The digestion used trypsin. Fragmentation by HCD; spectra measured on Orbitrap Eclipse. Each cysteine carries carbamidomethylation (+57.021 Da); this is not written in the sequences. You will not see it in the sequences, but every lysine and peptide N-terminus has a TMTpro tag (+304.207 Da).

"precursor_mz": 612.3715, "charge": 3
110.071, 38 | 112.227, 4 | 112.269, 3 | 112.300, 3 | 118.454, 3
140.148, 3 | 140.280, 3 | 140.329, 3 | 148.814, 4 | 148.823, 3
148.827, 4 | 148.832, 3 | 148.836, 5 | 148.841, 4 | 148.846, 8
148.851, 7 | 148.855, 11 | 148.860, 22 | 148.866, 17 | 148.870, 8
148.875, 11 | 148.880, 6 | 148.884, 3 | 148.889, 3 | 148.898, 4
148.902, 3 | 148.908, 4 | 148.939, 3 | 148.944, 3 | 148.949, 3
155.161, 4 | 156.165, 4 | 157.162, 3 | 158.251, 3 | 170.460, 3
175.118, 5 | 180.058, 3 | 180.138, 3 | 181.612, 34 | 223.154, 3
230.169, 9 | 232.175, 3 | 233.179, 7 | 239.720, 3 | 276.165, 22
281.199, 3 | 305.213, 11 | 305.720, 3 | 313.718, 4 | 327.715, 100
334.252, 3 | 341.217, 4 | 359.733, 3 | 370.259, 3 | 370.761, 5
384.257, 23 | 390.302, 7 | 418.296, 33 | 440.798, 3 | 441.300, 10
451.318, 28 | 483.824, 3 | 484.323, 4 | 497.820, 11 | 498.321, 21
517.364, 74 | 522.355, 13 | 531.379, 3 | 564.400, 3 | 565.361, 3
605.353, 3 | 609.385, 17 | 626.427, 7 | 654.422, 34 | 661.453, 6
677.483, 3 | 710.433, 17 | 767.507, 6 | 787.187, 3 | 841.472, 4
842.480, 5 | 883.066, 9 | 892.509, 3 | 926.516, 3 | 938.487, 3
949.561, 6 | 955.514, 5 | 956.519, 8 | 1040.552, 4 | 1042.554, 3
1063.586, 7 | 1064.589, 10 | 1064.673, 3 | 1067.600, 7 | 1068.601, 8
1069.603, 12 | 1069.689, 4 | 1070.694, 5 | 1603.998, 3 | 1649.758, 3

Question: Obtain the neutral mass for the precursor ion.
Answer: Applying (m/z − 1.00728) × 3 yields 1834.093 Da.

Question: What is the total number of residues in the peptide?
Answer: It contains 11 residues.

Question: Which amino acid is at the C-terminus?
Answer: Lysine, symbol K.

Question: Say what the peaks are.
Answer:
110.071  H immonium
305.213  whole tag
327.715  b3++
341.217  internal-ILN
384.257  b4++
390.302  a1+
418.296  b1+
440.798  b5++
451.318  y1+
497.820  b6++
517.364  b2+
522.355  y2+
605.353  b8-NH3++
609.385  y3+
626.427  a3+
654.422  b3+
710.433  y4+
767.507  b4+
841.472  y5+
938.487  y6-NH3+
955.514  y6+
1068.601  y7+

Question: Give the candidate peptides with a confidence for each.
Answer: IVHILNMTSAK
Match confidence: 99%